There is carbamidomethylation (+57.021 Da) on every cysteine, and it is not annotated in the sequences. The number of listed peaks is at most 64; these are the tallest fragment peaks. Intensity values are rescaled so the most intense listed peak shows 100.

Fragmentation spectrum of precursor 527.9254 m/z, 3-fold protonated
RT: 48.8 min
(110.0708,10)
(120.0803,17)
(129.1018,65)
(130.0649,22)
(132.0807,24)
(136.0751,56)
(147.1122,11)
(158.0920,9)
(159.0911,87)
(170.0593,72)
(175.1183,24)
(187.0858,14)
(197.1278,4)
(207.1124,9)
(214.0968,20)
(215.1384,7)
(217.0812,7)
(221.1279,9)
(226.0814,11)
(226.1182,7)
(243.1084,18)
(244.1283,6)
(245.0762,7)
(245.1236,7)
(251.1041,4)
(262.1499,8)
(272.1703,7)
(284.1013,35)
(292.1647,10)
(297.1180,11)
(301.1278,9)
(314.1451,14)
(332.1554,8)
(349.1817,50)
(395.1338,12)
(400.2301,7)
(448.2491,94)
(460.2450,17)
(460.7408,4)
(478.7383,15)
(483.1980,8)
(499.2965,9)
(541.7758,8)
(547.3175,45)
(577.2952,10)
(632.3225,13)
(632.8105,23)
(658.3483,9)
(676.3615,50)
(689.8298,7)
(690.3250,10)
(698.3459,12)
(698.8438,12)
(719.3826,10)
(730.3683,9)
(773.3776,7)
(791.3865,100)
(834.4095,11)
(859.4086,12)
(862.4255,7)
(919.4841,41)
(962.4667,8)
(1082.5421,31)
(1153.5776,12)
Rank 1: WNQAYKDEVVSSR
Reliability: 99%
Modifications: none
Formula: C69H104N20O23
Calculated mass: 1580.7583 Da
Backbone bonds with an ion: 12 of 12
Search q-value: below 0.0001
Protein match: K07071 (MEDL_22467, A0A8S3RI05)
Location: 71-83
Species: Mytilus edulis
Order not shown by the fragments: none
Marked peaks: 791.3865 = b6 | 448.2491 = y4 | 159.0911 = Imm-W | 136.0751 = Imm-Y | 349.1817 = y3 | 676.3615 = y6 | 547.3175 = y5 | 919.4841 = y8 | 284.1013 = b2-NH3 | 1082.5421 = y9 | 175.1183 = y1 | 632.8105 = y11-NH3²⁺ | 243.1084 = internal-NQ | 460.2450 = y8²⁺ | 314.1451 = internal-NQA | 632.3225 = y11-H2O²⁺ | 698.8438 = y12²⁺ isotope | 698.3459 = y12²⁺ | 1153.5776 = y10 | 292.1647 = internal-YK | 577.2952 = y10²⁺ | 690.3250 = y12-NH3²⁺ isotope | 301.1278 = b2 | 658.3483 = y6-H2O | 158.0920 = y1-NH3 | 483.1980 = b4-NH3 | 262.1499 = y2 | 541.7758 = y9²⁺ | 332.1554 = y3-NH3 | 773.3776 = b6-H2O | 245.0762 = internal-DE | 217.0812 = internal-DE-CO | 245.1236 = y2-NH3 | 689.8298 = y12-NH3²⁺ | 244.1283 = internal-KD

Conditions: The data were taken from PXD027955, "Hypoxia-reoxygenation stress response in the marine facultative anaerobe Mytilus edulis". Species sampled: Mytilus edulis. The sample: material: digestive gland mitochondria; extract: phosphoprotein enrichment; treatment: normoxic control. Digestion: trypsin. The mass spectrometer used for acquisition was Q Exactive.